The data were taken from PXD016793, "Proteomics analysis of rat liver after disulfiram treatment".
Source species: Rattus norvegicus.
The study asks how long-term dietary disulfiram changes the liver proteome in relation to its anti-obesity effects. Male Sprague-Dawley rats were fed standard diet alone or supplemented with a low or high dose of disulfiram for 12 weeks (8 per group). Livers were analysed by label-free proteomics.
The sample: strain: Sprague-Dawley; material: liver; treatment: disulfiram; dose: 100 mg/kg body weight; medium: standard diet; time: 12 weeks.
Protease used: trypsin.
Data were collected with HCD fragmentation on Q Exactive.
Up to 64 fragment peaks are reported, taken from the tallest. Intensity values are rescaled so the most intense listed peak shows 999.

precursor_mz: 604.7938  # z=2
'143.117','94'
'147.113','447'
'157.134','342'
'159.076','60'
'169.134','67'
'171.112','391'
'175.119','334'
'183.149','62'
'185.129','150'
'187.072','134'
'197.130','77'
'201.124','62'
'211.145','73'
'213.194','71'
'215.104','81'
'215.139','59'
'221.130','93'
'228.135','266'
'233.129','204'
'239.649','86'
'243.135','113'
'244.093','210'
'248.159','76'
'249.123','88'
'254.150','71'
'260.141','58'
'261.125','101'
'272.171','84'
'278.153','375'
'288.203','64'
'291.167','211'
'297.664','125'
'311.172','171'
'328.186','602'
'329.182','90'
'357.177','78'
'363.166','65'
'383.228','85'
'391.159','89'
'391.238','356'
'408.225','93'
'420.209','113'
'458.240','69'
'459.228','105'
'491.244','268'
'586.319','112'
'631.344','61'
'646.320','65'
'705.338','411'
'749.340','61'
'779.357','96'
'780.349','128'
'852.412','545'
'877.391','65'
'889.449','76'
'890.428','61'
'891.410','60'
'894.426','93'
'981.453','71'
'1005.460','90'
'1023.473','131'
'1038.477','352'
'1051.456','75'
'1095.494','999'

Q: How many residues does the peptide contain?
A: Its length is 12 residues.

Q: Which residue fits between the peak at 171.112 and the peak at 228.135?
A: Gap of 57.023 observed, consistent with residue mass 57.021 for glycine (G).

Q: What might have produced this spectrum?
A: IGGEFVDAEGSK (prob. 99%)

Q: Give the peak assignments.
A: 147.113 = y1 +K | 291.167 = y3 +GS | 420.209 = y4 +E | 491.244 = y5 +A | 705.338 = y7 +VD | 852.412 = y8 +F | 981.453 = y9 +E | 1038.477 = y10 +G | 1095.494 = y11 +G | 171.112 = b2 +IG | 228.135 = b3 +G | 357.177 = b4 +E | 143.117 = a2 | 329.182 = a4 | 159.076 = int. GE-CO | 187.072 = int. GE | 215.104 = int. VD | 244.093 = int. GGE | 391.159 = int. GGEF

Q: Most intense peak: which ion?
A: For m/z 1095.494, the assignment is y11: the last 11 residues (GGEFVDAEGSK), charge 1+.

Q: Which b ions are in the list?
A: b2, b3 and b4.

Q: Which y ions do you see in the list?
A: y1, y3, y4, y5, y7, y8, y9, y10 and y11.

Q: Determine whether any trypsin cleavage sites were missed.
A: It has none.